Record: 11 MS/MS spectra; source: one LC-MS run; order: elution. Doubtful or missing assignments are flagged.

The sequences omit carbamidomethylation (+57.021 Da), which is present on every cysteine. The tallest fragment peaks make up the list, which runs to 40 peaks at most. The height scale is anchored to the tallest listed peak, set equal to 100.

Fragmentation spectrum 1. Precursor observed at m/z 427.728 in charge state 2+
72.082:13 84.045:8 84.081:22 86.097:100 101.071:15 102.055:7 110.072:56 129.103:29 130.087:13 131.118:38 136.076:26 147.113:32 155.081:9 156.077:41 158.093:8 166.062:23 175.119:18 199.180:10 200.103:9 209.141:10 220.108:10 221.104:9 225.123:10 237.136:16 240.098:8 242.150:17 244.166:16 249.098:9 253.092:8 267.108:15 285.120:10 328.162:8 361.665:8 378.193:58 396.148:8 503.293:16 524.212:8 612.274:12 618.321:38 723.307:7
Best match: VHDLQSR
ID confidence: likely, 80%
Observed mass: 853.441 Da
Assigned peaks: 72.082 = imm(V); 84.045 = imm(Q-NH3); 86.097 = imm(L/I); 101.071 = imm(Q); 110.072 = imm(H); 158.093 = y1-NH3; 175.119 = y1; 209.141 = a2; 237.136 = b2; 242.150 = int LQ; 253.092 = int HD; 378.193 = y6++; 503.293 = y4; 618.321 = y5

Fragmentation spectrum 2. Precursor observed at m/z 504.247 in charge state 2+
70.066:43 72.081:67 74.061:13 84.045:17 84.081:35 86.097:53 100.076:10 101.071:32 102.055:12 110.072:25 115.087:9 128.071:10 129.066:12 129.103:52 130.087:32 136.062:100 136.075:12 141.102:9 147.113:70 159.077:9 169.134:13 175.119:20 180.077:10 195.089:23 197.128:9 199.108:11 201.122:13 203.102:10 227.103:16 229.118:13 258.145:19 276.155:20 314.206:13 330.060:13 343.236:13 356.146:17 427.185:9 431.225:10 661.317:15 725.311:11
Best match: no confident match
Observed mass: 1006.479 Da

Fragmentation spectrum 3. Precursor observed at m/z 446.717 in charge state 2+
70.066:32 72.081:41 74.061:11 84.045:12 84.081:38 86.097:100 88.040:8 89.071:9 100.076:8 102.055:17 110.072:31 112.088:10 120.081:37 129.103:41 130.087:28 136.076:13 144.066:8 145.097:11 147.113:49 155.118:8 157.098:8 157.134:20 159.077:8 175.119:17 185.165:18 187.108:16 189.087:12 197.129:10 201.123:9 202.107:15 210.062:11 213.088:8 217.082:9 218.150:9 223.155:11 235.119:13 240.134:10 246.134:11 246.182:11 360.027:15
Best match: none found
Observed mass: 891.419 Da

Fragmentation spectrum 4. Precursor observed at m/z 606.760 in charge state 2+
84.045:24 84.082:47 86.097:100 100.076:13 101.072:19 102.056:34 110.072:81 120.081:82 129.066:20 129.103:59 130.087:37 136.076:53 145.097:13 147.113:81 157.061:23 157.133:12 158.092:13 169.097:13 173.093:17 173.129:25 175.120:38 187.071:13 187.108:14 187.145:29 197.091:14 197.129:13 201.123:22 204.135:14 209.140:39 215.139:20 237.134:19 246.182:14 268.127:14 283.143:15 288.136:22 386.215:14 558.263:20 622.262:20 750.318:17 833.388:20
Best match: EWFQGDGM[+15.9949]AR
ID confidence: toss-up, 40%
Observed mass: 1211.505 Da
Assigned peaks: 84.045 = imm(E-H2O); 101.072 = imm(Q); 102.056 = a1; 120.081 = imm(F); 158.092 = y1-NH3; 175.120 = y1; 288.136 = a2; 386.215 = y4-CH4SO; 558.263 = y6-CH4SO; 622.262 = y6; 750.318 = y7; 833.388 = y8-CH4SO

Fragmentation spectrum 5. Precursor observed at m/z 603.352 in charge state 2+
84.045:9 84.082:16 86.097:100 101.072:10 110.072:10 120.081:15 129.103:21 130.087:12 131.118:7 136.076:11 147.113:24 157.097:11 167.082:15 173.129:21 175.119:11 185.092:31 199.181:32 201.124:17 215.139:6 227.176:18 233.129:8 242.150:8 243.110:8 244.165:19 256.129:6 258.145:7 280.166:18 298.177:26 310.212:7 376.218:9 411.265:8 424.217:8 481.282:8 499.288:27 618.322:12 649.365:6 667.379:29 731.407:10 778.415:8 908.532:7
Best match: PSILQPAPGTPK
ID confidence: very likely, 90%
Modifications: none
Explained intensity: 80%
Backbone bonds with an ion: 7 of 11
Observed mass: 1204.689 Da
Stretches of unproven order: P1-S2, P6-A7, P8-T10
Assigned peaks: 84.045 = imm(Q-NH3); 84.082 = imm(K-NH3); 86.097 = imm(L/I); 101.072 = imm(Q); 129.103 = y1-H2O; 130.087 = y1-NH3; 147.113 = y1; 157.097 = a2; 167.082 = b2-H2O; 173.129 = int SI-CO; 185.092 = b2; 199.181 = int IL-CO; 201.124 = int SI; 227.176 = int IL; 242.150 = int LQ; 244.165 = y2; 256.129 = int PGT; 280.166 = b3-H2O; 298.177 = b3; 411.265 = b4; 424.217 = int PAPGT; 481.282 = y5-H2O; 499.288 = y5; 649.365 = y7-H2O; 667.379 = y7; 778.415 = y8-NH3

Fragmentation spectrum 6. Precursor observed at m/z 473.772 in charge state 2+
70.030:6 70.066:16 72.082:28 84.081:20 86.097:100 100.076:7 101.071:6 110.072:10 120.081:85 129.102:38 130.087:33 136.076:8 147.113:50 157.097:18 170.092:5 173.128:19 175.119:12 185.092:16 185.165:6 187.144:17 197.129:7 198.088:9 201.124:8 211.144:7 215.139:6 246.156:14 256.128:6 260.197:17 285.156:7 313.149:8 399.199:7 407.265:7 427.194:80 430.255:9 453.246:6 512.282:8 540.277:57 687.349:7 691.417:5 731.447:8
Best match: none found
Observed mass: 945.529 Da

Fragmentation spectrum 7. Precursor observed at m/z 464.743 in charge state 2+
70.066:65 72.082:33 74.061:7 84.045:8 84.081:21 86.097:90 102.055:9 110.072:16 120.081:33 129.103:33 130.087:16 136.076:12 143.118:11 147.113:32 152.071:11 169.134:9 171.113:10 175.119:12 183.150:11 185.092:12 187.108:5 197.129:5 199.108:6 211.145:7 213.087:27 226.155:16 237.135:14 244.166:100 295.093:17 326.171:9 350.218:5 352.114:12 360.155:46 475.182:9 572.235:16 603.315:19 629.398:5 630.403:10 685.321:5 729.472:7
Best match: LPDPFDPK
ID confidence: very likely, 95%
Modifications: none
Explained intensity: 72%
Backbone bonds with an ion: 4 of 7
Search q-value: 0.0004
Taxon: Caenorhabditis elegans
Observed mass: 927.471 Da
Stretches of unproven order: L1-P2, P4-D6
Assigned peaks: 70.066 = imm(P); 84.081 = imm(K-NH3); 86.097 = imm(L/I); 120.081 = imm(F); 129.103 = y1-H2O; 130.087 = y1-NH3; 147.113 = y1; 183.150 = a2; 185.092 = int PD-CO; 211.145 = b2; 213.087 = int PD; 226.155 = y2-H2O; 244.166 = y2; 326.171 = b3; 360.155 = int DPF; 475.182 = int DPFD; 572.235 = int PDPFD; 603.315 = y5; 685.321 = b6

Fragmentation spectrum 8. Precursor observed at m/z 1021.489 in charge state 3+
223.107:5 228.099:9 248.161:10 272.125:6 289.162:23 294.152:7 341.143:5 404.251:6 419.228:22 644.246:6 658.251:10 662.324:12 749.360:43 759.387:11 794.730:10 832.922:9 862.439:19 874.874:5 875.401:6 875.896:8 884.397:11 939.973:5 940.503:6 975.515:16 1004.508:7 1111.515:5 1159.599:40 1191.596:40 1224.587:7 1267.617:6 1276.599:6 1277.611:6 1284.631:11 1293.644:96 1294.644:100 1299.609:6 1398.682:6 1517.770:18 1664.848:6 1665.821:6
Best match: unknown
Observed mass: 3061.445 Da

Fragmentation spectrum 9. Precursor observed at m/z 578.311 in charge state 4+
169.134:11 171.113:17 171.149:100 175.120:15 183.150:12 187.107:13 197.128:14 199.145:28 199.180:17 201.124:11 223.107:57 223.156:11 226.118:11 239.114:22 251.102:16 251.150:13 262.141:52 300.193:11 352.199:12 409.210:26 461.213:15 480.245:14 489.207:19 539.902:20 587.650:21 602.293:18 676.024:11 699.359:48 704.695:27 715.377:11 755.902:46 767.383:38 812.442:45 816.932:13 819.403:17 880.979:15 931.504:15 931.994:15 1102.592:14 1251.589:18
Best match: VVSYTHLLPTRYSVDVAFDK
ID confidence: very likely, 90%
Modifications: none
Explained intensity: 68%
Backbone bonds with an ion: 9 of 19
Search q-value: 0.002
Taxon: Caenorhabditis elegans
Observed mass: 2309.215 Da
Stretches of unproven order: S3-Y4, P9-V16, D19-K20
Assigned peaks: 171.113 = int VA; 171.149 = a2; 187.107 = int VS; 199.145 = b2; 223.107 = int SY-CO; 223.156 = int HL-CO; 239.114 = int TH; 251.102 = int SY; 251.150 = int HL; 262.141 = y2; 352.199 = int THL; 409.210 = y3; 480.245 = y4; 489.207 = int SYTH; 587.650 = y15+++; 699.359 = y12++; 704.695 = y18+++; 755.902 = y13++; 812.442 = y14++; 880.979 = y15++; 931.504 = y16++

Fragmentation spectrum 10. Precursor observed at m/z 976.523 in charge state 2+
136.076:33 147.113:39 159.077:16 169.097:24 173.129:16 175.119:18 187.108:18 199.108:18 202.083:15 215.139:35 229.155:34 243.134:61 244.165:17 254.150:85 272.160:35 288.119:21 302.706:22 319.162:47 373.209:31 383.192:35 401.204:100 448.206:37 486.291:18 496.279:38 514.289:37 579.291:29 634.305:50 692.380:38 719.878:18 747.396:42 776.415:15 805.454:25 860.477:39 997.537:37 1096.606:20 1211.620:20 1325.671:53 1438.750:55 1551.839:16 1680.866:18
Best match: no confident match
Observed mass: 1951.031 Da

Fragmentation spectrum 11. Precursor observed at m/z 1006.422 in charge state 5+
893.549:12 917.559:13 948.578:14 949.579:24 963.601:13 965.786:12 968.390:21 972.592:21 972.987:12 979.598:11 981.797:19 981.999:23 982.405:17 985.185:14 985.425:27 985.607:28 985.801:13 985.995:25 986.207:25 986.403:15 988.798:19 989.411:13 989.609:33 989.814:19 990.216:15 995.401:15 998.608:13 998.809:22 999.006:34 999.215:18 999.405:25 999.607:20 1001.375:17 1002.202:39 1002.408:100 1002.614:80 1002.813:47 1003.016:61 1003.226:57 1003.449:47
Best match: no reliable match
Observed mass: 5027.074 Da

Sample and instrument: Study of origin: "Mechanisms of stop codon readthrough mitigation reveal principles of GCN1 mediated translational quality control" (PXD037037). Organisms in this study: Caenorhabditis elegans and Homo sapiens. The enzyme used for digestion was trypsin. The measurements used Q Exactive HF as the mass spectrometer and HCD for fragmentation.